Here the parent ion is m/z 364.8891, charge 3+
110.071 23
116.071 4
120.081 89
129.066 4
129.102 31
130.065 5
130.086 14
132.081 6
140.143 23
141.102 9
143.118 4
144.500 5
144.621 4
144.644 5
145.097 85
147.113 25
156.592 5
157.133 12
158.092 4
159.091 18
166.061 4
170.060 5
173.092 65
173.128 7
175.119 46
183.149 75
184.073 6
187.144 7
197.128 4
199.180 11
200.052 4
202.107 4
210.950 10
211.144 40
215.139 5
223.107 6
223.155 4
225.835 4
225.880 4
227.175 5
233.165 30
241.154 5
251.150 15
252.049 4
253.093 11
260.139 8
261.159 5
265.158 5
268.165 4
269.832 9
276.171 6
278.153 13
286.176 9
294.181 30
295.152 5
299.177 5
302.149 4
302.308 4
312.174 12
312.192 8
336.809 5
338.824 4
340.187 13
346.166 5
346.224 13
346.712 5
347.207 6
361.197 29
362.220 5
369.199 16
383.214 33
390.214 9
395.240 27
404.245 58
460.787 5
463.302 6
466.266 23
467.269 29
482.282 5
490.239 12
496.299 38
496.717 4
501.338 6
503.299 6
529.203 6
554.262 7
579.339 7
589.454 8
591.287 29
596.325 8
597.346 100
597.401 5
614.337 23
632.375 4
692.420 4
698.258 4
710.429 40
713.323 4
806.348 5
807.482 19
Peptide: TALPLTLAHR
Conf.: 99%
Precursor error: +0.3 ppm
Cleavages seen: 8 of 9
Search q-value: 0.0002
Source protein: Uncharacterized conserved protein (A0A0F7SK20)
Protein positions: 737-746
Taxon: Phaffia rhodozyma
Order taken from the database: T1-A2
Ions assigned:
  597.346 y5
  145.097 a2
  173.092 b2
  404.245 y7(2+)
  175.119 y1
  710.429 y6
  496.299 y4
  383.214 y3
  294.181 int PLT-H2O
  395.240 y7-H2O(2+)
  110.071 immonium H
  807.482 y7
  312.174 y2
  269.832 y7(3+)
  286.176 b3
  312.192 int PLT
  347.207 y6-NH3(2+)
  295.152 y2-NH3
  299.177 y5(2+)
  156.592 y2(2+)
  346.712 y6-H2O(2+)
  460.787 y8(2+)
  692.420 y6-H2O
  158.092 y1-NH3
  268.165 b3-H2O

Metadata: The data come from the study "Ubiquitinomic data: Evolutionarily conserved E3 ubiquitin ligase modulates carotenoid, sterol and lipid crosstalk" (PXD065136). Sample from Phaffia rhodozyma. Sample details: strain: CBS 6938; genotype: wild type; material: cells; time: 12 h culture; extract: K-ε-GG ubiquitin remnant peptide enrichment. Peptides were generated by digestion with trypsin. Note that the data were acquired on Q Exactive HF-X with HCD fragmentation.